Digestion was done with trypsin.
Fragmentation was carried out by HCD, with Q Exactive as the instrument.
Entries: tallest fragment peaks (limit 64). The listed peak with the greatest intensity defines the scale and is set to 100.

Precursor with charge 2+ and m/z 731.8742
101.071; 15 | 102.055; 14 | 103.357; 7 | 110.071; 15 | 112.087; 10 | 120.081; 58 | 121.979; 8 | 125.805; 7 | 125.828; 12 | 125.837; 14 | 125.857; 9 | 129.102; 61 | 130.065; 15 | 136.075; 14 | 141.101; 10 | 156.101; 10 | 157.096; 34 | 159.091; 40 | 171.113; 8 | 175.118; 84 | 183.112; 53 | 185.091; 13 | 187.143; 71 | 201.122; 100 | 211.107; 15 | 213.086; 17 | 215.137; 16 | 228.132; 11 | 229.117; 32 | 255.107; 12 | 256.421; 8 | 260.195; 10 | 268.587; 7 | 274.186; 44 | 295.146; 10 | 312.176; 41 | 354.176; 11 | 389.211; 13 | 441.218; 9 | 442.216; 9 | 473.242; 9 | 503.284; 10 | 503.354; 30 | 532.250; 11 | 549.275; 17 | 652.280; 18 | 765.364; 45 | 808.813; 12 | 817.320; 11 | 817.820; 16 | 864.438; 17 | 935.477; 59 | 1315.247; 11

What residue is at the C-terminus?
That is arginine (R).

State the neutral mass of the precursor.
1461.734 Da, from (m/z − 1.00728) × 2.

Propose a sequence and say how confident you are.
GVAGGSVAVLCPYNR (confident, 99%)

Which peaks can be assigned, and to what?
112.087  R-NH3 immonium
129.102  a2
136.075  Y immonium
157.096  b2
175.118  y1
228.132  b3
532.250  y4-NH3
549.275  y4
652.280  y5
765.364  y6
864.438  y7
935.477  y8

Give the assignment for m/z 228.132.
Peak at m/z 228.132, assigned b3: the first 3 residues (GVA), charge 1+.